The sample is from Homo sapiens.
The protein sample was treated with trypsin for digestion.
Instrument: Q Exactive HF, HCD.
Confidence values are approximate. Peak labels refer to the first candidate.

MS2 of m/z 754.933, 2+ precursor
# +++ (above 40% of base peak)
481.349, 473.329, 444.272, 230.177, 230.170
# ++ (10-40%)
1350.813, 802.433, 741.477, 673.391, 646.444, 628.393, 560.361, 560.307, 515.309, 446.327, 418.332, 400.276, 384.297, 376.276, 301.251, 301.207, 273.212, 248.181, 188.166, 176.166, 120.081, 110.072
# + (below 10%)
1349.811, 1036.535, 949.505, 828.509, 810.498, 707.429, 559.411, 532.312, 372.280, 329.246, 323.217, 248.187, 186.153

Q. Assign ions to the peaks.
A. y1 376.276; y2 473.329; y3 560.361; y4 707.429; b1 301.207; b2 400.276; b3 560.307; b4 673.391; b5 802.433; b6 949.505; b7 1036.535; a1 273.212; a2 372.280; a3 532.312; immonium F 120.081; intact tag 230.170

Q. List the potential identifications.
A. [+229.1629]-AVC[+57.0215]LEFSPK[+229.1629]
Confidence: 99%

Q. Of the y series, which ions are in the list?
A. y1, y2, y3 and y4.

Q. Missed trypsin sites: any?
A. Zero missed sites.

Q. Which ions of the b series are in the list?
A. b1, b2, b3, b4, b5, b6 and b7.

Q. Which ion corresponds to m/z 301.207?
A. m/z 301.207: b1, the first residue (A), charge 1+.